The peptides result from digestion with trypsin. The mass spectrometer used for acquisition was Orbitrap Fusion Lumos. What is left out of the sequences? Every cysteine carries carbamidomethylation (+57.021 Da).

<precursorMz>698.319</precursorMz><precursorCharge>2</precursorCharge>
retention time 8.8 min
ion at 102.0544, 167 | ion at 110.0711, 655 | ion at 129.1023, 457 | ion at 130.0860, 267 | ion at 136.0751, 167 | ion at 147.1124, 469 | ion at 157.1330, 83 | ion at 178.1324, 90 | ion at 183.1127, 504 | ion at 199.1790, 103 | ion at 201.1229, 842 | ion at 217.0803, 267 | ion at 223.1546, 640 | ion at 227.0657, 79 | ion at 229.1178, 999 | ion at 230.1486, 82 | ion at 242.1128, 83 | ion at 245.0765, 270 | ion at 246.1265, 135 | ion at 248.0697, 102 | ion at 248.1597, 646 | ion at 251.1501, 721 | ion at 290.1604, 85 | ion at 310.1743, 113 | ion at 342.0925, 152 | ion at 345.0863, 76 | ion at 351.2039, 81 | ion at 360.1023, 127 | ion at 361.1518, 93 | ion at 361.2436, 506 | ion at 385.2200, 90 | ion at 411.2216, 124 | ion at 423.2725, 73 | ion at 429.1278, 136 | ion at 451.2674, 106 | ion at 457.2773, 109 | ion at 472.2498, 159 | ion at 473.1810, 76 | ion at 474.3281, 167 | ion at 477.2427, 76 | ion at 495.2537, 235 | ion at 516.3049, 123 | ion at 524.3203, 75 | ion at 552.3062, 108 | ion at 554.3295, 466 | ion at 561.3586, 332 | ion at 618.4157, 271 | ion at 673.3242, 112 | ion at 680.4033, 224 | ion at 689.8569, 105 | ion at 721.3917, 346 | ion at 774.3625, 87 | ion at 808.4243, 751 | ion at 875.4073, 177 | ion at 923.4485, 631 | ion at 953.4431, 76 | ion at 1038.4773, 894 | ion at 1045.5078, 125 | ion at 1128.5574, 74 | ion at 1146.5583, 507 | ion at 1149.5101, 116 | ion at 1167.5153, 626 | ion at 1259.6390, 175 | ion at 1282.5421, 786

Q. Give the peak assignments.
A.
* 147.1124 = y1
* 248.1597 = y2
* 361.2436 = y3
* 474.3281 = y4
* 561.3586 = y5
* 721.3917 = y6
* 808.4243 = y7
* 923.4485 = y8
* 1038.4773 = y9
* 1167.5153 = y10
* 1282.5421 = y11
* 229.1178 = b2
* 129.1023 = y1-H2O
* 130.0860 = y1-NH3
* 230.1486 = y2-H2O
* 1149.5101 = y10-H2O
* 201.1229 = a2
* 217.0803 = internal DE-CO
* 227.0657 = internal DE-H2O
* 245.0765 = internal DE
* 248.0697 = internal SC
* 342.0925 = internal DED-H2O
* 360.1023 = internal DED
* 361.1518 = internal CSL
* 102.0544 = E immonium

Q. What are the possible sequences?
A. LDEDDSCSLLTK
Reliability: 99%